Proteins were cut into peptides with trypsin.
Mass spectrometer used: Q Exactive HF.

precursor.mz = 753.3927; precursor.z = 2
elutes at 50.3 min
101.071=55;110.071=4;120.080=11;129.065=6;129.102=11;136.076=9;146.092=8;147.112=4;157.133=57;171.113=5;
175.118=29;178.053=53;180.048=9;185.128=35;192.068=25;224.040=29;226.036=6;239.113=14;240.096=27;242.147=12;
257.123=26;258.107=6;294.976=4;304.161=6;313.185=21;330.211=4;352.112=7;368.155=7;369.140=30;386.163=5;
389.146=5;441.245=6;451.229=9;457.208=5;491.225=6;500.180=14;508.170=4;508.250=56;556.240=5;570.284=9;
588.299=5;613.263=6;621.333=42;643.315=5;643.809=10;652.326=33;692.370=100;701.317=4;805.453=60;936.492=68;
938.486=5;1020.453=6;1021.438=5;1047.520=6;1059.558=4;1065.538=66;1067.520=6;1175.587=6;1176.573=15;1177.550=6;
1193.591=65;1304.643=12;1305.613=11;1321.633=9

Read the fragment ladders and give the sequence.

Given a precursor m/z of 753.3927 and a charge of 2+, the neutral mass equals 1504.771 Da.

y series, reading in from the C-terminus, initial value water plus a proton (19.018):
y1 175.118: +156.100 = R
y2 304.161: +129.043 = E
y3 451.229: +147.068 = F
y4 508.250: +57.021 = G
y5 621.333: +113.083 = L/I
y6 692.370: +71.037 = A
y7 805.453: +113.083 = L/I
y8 936.492: +131.039 = M
y9 1065.538: +129.046 = E
y10 1193.591: +128.053 = Q
Delta (MH+ - last y): 312.19 = a mass that would fit R + R

b ladder as read from the N-terminus, with a proton (1.007) as the base:
b2 185.128: +184.121 = possibly A + L/I (order not shown)
b3 313.185: +128.057 = Q
b4 441.245: +128.060 = Q
b5 570.284: +129.039 = E

These singly charged ions give only part of the sequence: (184.121 Da)QQEMLALGFER. Read L as L or I.

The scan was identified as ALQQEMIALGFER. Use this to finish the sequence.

The gap of 184.121 is AL, calculated 184.121.
Its calculated mass is 1504.771 Da, and the precursor gives 1504.771.

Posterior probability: 99%
Assignments: immonium Q (101.07), immonium F (120.08), a2 (157.13), int LG (171.11), y1 (175.12), b2 (185.13), int QE-H2O (240.10), int LQ (242.15), int QQ (257.12), int QE (258.11), y2 (304.16), b3 (313.19), int QQE-H2O (368.16), int QQE (386.16), int QEM (389.15), b4 (441.25), y3 (451.23), y4-NH3 (491.23), y4 (508.25), b5 (570.28), y10-H2O^2 (588.30), y5 (621.33), y11-H2O^2 (652.33), y6 (692.37), y7 (805.45), y8 (936.49), y9-H2O (1047.52), y9 (1065.54), y10-H2O (1175.59), y10-NH3 (1176.57), y10 (1193.59)